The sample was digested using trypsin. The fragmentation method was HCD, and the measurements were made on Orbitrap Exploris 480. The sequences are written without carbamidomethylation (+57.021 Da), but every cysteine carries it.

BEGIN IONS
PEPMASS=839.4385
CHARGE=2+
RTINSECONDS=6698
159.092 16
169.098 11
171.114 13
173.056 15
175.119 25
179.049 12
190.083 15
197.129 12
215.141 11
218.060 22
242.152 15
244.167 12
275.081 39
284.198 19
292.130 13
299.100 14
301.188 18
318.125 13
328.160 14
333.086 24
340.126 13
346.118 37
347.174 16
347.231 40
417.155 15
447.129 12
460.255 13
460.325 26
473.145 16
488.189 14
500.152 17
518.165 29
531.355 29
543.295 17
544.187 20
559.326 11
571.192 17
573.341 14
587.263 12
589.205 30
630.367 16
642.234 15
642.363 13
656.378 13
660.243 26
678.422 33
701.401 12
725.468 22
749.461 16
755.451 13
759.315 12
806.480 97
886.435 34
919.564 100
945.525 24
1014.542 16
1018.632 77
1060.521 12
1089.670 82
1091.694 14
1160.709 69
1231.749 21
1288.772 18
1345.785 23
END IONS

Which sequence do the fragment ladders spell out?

Given a precursor m/z of 839.4385 and a charge of 2+, the neutral mass equals 1676.862 Da.

Reading from the C-terminal end, the y series starts at water plus a proton (19.018):
y? 347.231: +328.213 = a gap, not read here
y? 531.355: +184.124 = a mass that would fit A + L/I
y? 678.422: +147.067 = F
y? 749.461: +71.039 = A
y? 806.480: +57.019 = G
y? 919.564: +113.084 = L/I
y? 1018.632: +99.068 = V
y? 1089.670: +71.038 = A
y? 1160.709: +71.039 = A
y? 1231.749: +71.040 = A
y? 1288.772: +57.023 = G
y? 1345.785: +57.013 = G
The whole peptide (MH+) lies 332.08 above the last y ion, matching a gap, not read here

b ladder from the N-terminus, baseline proton = 1.007:
b2 173.056: +172.049 = a mass that would fit D + G
b3 333.086: +160.030 = C(+57.02)
b? 447.129: +114.043 = perhaps N, or G + G
b? 518.165: +71.036 = A
b? 589.205: +71.040 = A
b? 660.243: +71.038 = A
b? 759.315: +99.072 = V

These singly charged ions give only part of the sequence: [gap 172.049]CGGAAAVLGAF[gap 184.124][gap 328.213]. Any L could be I.

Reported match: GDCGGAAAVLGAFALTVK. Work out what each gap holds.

GD accounts for the 172.049 gap (calc. 172.048).
AL accounts for the 184.124 gap (calc. 184.121).
TVK accounts for the 328.213 gap (calc. 328.211).
Total: 1676.856 Da calculated, 1676.862 Da from the precursor.

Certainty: 99%
Peak assignments:
int(AV)	171.114
b2	173.056
int(LT-H2O)	197.129
int(LT)	215.141
int(CG)	218.060
int(AAV)	242.152
int(CGG)	275.081
int(AVL)	284.198
b3	333.086
int(CGGA)	346.118
int(GAFA)	347.174
y3	347.231
b5	447.129
b6-H2O	500.152
b6	518.165
y5	531.355
b7-H2O	571.192
b7	589.205
b8-H2O	642.234
b8	660.243
y6	678.422
y7	749.461
b9	759.315
y8	806.480
y9	919.564
y10	1018.632
y11	1089.670
y12	1160.709
y13	1231.749
y14	1288.772
y15	1345.785